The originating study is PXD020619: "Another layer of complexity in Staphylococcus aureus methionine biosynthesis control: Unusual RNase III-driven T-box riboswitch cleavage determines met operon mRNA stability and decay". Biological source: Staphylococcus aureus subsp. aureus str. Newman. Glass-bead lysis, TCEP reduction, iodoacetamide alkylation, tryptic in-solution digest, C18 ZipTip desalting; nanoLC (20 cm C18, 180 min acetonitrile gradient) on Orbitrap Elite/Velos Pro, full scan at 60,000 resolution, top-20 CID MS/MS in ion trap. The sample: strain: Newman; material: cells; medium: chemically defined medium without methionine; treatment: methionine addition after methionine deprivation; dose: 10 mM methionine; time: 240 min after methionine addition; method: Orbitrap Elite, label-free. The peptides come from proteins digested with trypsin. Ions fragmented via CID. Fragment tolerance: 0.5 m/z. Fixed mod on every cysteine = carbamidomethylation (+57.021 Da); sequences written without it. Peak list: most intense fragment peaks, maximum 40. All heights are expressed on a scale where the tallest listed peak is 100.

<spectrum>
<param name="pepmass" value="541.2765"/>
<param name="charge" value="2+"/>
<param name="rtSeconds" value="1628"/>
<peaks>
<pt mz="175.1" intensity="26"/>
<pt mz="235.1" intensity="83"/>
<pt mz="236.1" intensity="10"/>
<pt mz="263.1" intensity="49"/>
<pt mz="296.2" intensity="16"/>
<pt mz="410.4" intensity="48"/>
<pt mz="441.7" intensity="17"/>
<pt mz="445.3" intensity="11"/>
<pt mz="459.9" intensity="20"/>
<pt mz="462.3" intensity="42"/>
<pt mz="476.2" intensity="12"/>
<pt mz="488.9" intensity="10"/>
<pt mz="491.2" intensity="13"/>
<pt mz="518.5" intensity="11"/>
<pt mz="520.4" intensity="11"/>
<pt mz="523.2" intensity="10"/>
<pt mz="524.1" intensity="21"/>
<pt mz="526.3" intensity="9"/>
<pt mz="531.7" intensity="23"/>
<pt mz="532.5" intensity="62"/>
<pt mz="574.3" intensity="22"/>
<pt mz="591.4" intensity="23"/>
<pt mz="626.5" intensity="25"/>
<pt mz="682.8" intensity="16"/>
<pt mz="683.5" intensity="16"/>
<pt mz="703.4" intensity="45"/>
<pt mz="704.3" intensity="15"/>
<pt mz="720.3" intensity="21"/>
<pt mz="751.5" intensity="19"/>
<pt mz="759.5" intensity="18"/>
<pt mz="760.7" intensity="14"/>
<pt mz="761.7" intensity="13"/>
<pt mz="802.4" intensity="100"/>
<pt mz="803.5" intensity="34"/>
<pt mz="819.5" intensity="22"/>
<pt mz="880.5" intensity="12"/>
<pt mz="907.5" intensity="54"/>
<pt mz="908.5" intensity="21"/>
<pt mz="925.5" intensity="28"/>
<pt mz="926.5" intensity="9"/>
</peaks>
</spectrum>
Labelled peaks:
* 175.1 = y(1) +R
* 462.3 = y(3) +MR
* 591.4 = y(4) +E
* 296.2 = y(4)++
* 720.3 = y(5) +E
* 819.5 = y(6) +V
* 410.4 = y(6)++
* 459.9 = y(7)++ +V
* 263.1 = b(2) +YV
* 491.2 = b(4) +VE
* 751.5 = b(6) +EM
* 907.5 = b(7) +R
* 445.3 = y(3)-NH3
* 574.3 = y(4)-NH3
* 703.4 = y(5)-NH3
* 802.4 = y(6)-NH3
* 235.1 = a(2)
* 532.5 = precursor-H2O++
* 704.3 = y(5)-NH3 isotope
* 803.5 = y(6)-NH3 isotope
* 908.5 = b(7) isotope
Interpretation: YVVEEMRR
Estimated confidence: 0.99
Molecular formula: C46H76N14O14S; Explained intensity: 72%; Bonds covered: 7 of 7; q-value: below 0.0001; From protein: Phosphoglucosamine mutase (glmM, A6QJ02); Protein positions: 312-319; Neutral mass: 1080.538 Da; Residues the ladder does not order: none